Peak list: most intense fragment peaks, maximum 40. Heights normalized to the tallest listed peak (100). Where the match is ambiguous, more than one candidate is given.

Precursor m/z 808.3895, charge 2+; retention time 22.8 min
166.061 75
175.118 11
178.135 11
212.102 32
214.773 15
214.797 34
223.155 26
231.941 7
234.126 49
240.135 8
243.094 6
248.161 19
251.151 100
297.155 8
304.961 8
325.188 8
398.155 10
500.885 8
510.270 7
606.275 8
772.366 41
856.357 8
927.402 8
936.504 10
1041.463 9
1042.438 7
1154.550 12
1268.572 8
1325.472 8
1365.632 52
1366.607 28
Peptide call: IHPNINASYNEDTK, confident, 99%
PTMs: none; Elemental formula: C69H106N20O25; Calculated mass: 1614.7638 Da; Measured neutral mass: 1614.764 Da
Assigned peaks: a2 = 223.155 | y2 = 248.161 | b2 = 251.151 | PNI internal = 325.188 | PNINA internal = 510.270 | y5 = 606.275 | y7 = 856.357 | y8 = 927.402 | y9 = 1041.463 | y10 = 1154.550 | y11 = 1268.572 | y12 = 1365.632

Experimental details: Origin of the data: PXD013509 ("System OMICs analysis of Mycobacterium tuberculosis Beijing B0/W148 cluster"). The biological source of the sample is Mycobacterium tuberculosis. Sample conditions: material: cells; medium: Middlebrook 7H9 with OADC; extract: whole-cell lysate, in-gel trypsin digest. Peptides were produced with trypsin as the protease. Acquired on Q Exactive.